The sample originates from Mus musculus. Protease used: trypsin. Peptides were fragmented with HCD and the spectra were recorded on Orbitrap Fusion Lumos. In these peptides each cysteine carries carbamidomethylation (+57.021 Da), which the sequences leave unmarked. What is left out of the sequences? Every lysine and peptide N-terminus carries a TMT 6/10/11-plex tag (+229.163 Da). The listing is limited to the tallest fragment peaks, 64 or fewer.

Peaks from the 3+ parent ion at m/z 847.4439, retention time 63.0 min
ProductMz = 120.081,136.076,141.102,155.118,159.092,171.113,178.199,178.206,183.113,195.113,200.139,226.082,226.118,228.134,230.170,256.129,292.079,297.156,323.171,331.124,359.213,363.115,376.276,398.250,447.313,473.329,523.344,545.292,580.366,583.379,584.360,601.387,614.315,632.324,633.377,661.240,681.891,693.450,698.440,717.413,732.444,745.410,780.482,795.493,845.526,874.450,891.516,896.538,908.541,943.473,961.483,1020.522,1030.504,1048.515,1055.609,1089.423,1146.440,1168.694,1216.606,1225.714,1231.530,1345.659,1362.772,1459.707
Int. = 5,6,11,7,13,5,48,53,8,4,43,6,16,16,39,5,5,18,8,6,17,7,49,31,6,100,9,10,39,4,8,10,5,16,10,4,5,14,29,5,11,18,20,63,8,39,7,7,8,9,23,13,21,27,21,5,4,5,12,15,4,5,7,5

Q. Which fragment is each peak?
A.
376.276	y1 +K
473.329	y2 +P
601.387	y3 +Q
698.440	y4 +P
795.493	y5 +P
398.250	y5^2+
896.538	y6 +T
359.213	b1 +E
545.292	b2 +W
632.324	b3 +S
745.410	b4 +L
874.450	b5 +E
961.483	b6 +S
1048.515	b7 +S
1216.606	b9 +PA
583.379	y3-H2O
584.360	y3-NH3
614.315	b3-H2O
943.473	b6-H2O
1030.504	b7-H2O
717.413	a4
1020.522	a7
195.113	int(PP)
226.118	int(PQ)
256.129	int(SPA)
297.156	int(PAQ)
323.171	int(PPQ)
159.092	imm W
230.170	whole tag

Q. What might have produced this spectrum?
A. EWSLESSPAQNWTPPQPK
Probability correct: 99%

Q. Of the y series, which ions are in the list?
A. y1, y2, y3, y4, y5 and y6.

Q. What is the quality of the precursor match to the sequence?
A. The m/z calculates to 847.4444, so the error is -0.6 ppm.